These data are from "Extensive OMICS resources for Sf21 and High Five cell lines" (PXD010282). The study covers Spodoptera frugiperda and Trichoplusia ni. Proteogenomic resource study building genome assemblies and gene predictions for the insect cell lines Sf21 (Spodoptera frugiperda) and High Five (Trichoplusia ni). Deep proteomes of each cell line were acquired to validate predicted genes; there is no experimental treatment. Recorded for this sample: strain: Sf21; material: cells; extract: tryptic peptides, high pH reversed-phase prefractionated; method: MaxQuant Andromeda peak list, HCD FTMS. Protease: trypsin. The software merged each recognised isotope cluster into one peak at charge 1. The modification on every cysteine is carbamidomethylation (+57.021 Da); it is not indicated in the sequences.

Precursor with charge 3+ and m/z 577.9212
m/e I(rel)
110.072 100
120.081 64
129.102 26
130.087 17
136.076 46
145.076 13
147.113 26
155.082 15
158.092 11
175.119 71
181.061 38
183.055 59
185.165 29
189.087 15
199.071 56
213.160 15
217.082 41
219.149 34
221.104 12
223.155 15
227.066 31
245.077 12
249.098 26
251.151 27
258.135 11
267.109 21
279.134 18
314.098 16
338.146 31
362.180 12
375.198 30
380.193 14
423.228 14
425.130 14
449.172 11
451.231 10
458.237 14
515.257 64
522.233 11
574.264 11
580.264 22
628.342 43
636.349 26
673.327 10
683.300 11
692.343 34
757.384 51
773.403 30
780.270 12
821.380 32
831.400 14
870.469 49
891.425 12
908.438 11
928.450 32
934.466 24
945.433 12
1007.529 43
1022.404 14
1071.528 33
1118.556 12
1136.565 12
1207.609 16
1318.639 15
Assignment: EDSEAEHLELGM[+15.9949]AER (very strong, 99%)
Chemical formula: C69H110N20O30S
Precursor mass error: +0.0 ppm
Explained intensity: 49%
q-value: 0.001
Neutral mass: 1730.742 Da
Peak annotations: 110.072: immonium H | 175.119: y1 | 515.257: y5-CH4SO | 757.384: y7-CH4SO | 870.469: y8-CH4SO | 1007.529: y9-CH4SO | 628.342: y6-CH4SO | 217.082: a2 | 692.343: y6 | 1071.528: y9 | 821.380: y7 | 227.066: b2-H2O | 338.146: internal AEH | 375.198: y3 | 934.466: y8 | 314.098: b3-H2O | 1207.609: y11-CH4SO | 1022.404: b9-H2O | 380.193: internal EHL | 458.237: y4-CH4SO | 362.180: internal EHL-H2O | 245.077: b2 | 1136.565: y10-CH4SO | 158.092: y1-NH3 | 522.233: y4 | 451.231: internal AEHL